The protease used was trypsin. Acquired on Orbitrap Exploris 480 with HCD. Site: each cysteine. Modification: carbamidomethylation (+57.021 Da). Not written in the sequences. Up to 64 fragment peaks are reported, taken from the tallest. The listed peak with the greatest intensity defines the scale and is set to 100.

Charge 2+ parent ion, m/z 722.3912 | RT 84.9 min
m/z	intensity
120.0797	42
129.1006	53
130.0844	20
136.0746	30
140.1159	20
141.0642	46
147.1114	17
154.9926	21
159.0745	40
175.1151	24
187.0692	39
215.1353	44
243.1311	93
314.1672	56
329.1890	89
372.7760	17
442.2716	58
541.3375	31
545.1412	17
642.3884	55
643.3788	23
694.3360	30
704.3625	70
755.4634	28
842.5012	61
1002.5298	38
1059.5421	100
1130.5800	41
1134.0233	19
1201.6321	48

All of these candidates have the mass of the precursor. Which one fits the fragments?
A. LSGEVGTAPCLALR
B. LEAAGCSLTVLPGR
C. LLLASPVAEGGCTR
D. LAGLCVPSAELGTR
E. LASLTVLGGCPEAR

B. Compare the matched b and y ions: 0 for A, 12 for B, 0 for C, 0 for D and 2 for E.

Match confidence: fairly high, 90%
Ions assigned: y1 = 175.1151 | a2 = 215.1353 | b2 = 243.1311 | b3 = 314.1672 | y3 = 329.1890 | y4 = 442.2716 | y5 = 541.3375 | y6 = 642.3884 | y7 = 755.4634 | y8 = 842.5012 | y9 = 1002.5298 | y10 = 1059.5421 | y11 = 1130.5800 | y12 = 1201.6321